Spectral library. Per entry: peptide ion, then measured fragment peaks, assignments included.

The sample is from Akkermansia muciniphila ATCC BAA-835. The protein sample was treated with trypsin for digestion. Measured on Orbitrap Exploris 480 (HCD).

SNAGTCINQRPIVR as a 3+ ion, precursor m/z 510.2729
(105.066,21) / (115.050,67) / (131.082,14) / (157.061,101) / (158.093,25) y1-NH3
(167.045,33) / (174.087,53) a2 / (175.119,131) y1 / (185.056,93) b2-NH3 / (202.082,384) b2
(228.099,45) / (240.099,46) / (244.077,17) / (255.108,15) b3-H2O / (256.094,33) b3-NH3
(273.120,54) b3 / (285.120,78) / (313.114,58) b4-NH3 / (368.156,16) / (384.748,25) y6++
(396.148,18) / (413.564,18) / (414.160,14) b5-NH3 / (437.246,20) / (441.767,70) y7++
(446.908,15) / (463.913,15) / (464.241,23) / (469.578,42) / (478.256,14)
(484.324,88) y4 / (492.589,43) / (498.310,106) y8++ / (498.595,62) / (504.271,24) precursor-H2O+++
(549.813,402) y9++ / (573.301,27) / (574.302,40) / (591.333,28) y10-H2O++ / (591.826,21) y10-NH3++
(600.338,455) y10++ / (600.462,16) / (606.833,13) / (619.842,124) y11-H2O++ / (623.398,34) y5-NH3
(628.848,997) y11++ / (642.853,14) / (655.365,68) y12-H2O++ / (664.367,999) y12++ / (669.357,47)
(703.871,106) / (712.873,95) y13-NH3++ / (717.867,18) / (721.385,28) y13++ / (726.877,61)
(751.456,25) y6-NH3 / (762.392,19) / (774.431,21) / (775.422,56) / (865.500,76) y7-NH3
(978.576,18) y8-NH3 / (1081.582,21) / (1082.583,27) / (1153.612,20)
Assignment confidence: confident

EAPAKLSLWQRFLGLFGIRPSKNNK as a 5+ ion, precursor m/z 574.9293
(120.081,341) immonium F / (129.102,341) y1-H2O / (141.103,87) internal AP-CO / (155.082,296) / (159.092,209) immonium W
(169.098,81) internal AP / (173.092,373) a2 / (183.076,150) b2-H2O / (201.087,105) b2 / (297.193,108) internal PAK
(387.556,201) y10+++ / (497.310,70) internal PAKLS / (498.294,74) y9-H2O++ / (498.786,71) b9++ / (507.297,567) y9++
(531.508,96) / (531.710,77) / (534.913,329) y23^5 / (535.114,379) y23^5 M+1 / (535.315,238) y23^5 M+2
(535.513,111) y23^5 M+3 / (572.317,118) y5-H2O / (580.831,782) y10++ / (583.006,68) y15+++ / (610.397,94) internal PAKLSL
(614.351,74) / (619.688,75) / (620.024,130) b16+++ / (625.696,367) y16+++ / (626.607,108)
(636.369,68) / (636.612,67) / (644.128,107) / (644.379,141) / (661.371,75)
(663.893,93) / (664.142,166) / (664.388,222) / (664.630,113) / (665.885,223) y12++
(668.394,740) / (668.640,999) / (668.887,645) / (669.130,205) / (679.376,111) b7-H2O
(682.042,147) / (682.387,160) / (687.724,607) y17+++ / (699.406,243) / (705.387,70) b12-H2O++
(725.411,127) y18+++ / (741.943,142) / (748.429,77) / (748.749,84) / (754.430,236) y19+++
(755.947,81) / (756.454,97) / (786.455,102) / (790.440,185) b14-H2O++ / (792.126,275) y20+++
(829.484,71) / (832.987,86) / (834.826,149) y21+++ / (858.504,144) y22+++
Assignment confidence: confident

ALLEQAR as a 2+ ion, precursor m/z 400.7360
(101.071,11) immonium Q / (104.053,11) / (110.071,41) / (122.071,22) / (150.066,11)
(157.133,525) a2 / (158.092,17) y1-NH3 / (167.093,42) / (169.133,40) / (175.119,96) y1
(178.061,40) / (185.128,195) b2 / (195.088,65) / (197.129,18) / (199.180,48) internal LL-CO
(215.139,42) internal LE-CO / (227.175,12) internal LL / (229.129,16) y2-NH3 / (243.134,35) internal LE / (246.157,25) y2
(257.139,29) / (285.133,20) / (298.212,13) b3 / (308.674,39) y5++ / (312.176,17)
(357.187,27) y3-NH3 / (371.192,17) internal LEQ / (374.214,180) y3 / (481.746,12) / (482.770,13)
(485.249,39) y4-H2O / (486.235,15) y4-NH3 / (503.257,490) y4 / (517.255,64) / (539.320,29)
(596.331,12) / (598.331,16) y5-H2O / (599.311,26) y5-NH3 / (604.836,84) / (616.341,999) y5
(654.373,52) / (664.325,10) / (729.424,52) y6
Assignment confidence: confident